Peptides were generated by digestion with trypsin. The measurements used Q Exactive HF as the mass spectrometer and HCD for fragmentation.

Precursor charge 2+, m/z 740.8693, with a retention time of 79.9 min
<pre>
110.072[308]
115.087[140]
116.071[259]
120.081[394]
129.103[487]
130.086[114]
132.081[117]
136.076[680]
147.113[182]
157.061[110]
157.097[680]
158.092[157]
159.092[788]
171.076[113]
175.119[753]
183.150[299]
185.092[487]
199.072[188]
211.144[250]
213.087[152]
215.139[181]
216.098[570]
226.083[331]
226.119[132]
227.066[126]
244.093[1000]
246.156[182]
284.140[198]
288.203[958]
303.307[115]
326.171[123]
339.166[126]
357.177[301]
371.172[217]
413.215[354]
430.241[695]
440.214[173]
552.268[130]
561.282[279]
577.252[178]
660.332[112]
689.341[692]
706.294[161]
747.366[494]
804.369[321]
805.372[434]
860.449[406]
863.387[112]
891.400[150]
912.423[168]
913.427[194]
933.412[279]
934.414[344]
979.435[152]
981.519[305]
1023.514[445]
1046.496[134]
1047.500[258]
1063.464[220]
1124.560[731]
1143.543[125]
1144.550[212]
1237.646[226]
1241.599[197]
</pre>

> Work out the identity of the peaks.
y1 (175.119), y2 (288.203), y5 (660.332), y6 (747.366), y7 (860.449), y8 (1023.514), y9 (1124.560), y10 (1237.646), b2 (244.093), b3 (357.177), y1-17 (158.092), b2-18 (226.083), b2-17 (227.066), b3-18 (339.166), b4-18 (440.214), a2 (216.098), int IT (215.139), Y immonium (136.076)

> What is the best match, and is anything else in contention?
  NEITYLSEQDLR	99%

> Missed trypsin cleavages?
No.

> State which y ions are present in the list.
y1, y2, y5, y6, y7, y8, y9 and y10.

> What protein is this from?
Chitinase-like protein 4 (Chil4, Q91Z98), residues 64 to 75.